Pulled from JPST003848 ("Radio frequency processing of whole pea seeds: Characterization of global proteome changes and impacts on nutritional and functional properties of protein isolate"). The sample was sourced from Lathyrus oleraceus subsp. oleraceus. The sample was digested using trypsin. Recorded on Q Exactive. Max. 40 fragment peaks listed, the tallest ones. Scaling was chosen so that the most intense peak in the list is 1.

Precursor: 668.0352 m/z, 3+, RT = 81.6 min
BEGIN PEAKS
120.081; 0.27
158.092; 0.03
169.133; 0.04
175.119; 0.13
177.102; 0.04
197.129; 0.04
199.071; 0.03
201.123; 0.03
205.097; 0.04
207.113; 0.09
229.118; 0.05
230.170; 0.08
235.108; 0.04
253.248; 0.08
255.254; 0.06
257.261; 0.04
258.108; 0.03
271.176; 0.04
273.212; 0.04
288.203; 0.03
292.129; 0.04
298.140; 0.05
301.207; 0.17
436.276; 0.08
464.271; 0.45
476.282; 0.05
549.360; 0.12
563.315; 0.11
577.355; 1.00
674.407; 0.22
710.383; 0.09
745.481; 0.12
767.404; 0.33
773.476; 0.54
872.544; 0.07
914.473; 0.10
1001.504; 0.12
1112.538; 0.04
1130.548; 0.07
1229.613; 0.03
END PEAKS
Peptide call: [TMT6plex]-AYLPVVESFGFSSTLR [confident]
Modified residues: a TMT 6/10/11-plex tag on the N-terminus
Molecular formula: C91[13C]4H145N20[15N]O26
Precursor error: +3.2 ppm
Bonds covered: 14 of 15
Taxon: Pisum sativum
Order taken from the database: S13-T14
Interpreted peaks:
BEGIN PEAKS
120.081; 0.27 (imm F)
158.092; 0.03 (y1-NH3)
169.133; 0.04 (internal PV-CO)
175.119; 0.13 (y1)
177.102; 0.04 (internal FG-CO)
197.129; 0.04 (internal PV)
199.071; 0.03 (?)
201.123; 0.03 (internal VE-CO)
205.097; 0.04 (internal FG)
207.113; 0.09 (internal SF-CO)
229.118; 0.05 (internal VE)
230.170; 0.08 (cleaved tag)
235.108; 0.04 (internal SF)
253.248; 0.08 (?)
255.254; 0.06 (?)
257.261; 0.04 (?)
258.108; 0.03 (?)
271.176; 0.04 (y2-NH3)
273.212; 0.04 (a1)
288.203; 0.03 (y2)
292.129; 0.04 (internal SFG)
298.140; 0.05 (?)
301.207; 0.17 (b1)
436.276; 0.08 (a2)
464.271; 0.45 (b2)
476.282; 0.05 (y4)
549.360; 0.12 (a3)
563.315; 0.11 (y5)
577.355; 1.00 (b3)
674.407; 0.22 (b4)
710.383; 0.09 (y6)
745.481; 0.12 (a5)
767.404; 0.33 (y7)
773.476; 0.54 (b5)
872.544; 0.07 (b6)
914.473; 0.10 (y8)
1001.504; 0.12 (y9)
1112.538; 0.04 (y10-H2O)
1130.548; 0.07 (y10)
1229.613; 0.03 (y11)
END PEAKS